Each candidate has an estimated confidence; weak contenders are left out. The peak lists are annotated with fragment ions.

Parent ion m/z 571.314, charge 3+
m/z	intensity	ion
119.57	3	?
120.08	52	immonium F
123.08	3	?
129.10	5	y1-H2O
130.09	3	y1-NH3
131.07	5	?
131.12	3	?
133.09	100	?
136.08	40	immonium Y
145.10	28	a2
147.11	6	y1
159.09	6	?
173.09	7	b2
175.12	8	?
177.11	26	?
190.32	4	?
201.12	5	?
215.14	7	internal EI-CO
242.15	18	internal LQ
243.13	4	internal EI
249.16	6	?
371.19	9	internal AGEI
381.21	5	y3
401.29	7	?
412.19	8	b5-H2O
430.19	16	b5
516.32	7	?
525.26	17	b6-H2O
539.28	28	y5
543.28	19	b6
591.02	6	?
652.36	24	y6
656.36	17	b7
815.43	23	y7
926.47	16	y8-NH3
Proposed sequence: TAAGEIILQYLGTSFK [99%]
Chemical formula: C79H126N18O24; Matched intensity: 65%; From protein: Propionyl-CoA carboxylase alpha chain, mitochondrial (pcca, Q6DGE2); Residues: 601-616; Species: Danio rerio; Observed mass: 1710.920 Da; Residues the ladder does not order: T1-A2, A3-E5, L8-Q9, G12-T13, S14-F15

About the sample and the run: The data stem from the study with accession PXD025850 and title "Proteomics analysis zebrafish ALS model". Source organism: Danio rerio. Sample conditions: material: whole larvae; time: 6 days post fertilization. Proteolysis was carried out with trypsin. Spectra from Q Exactive.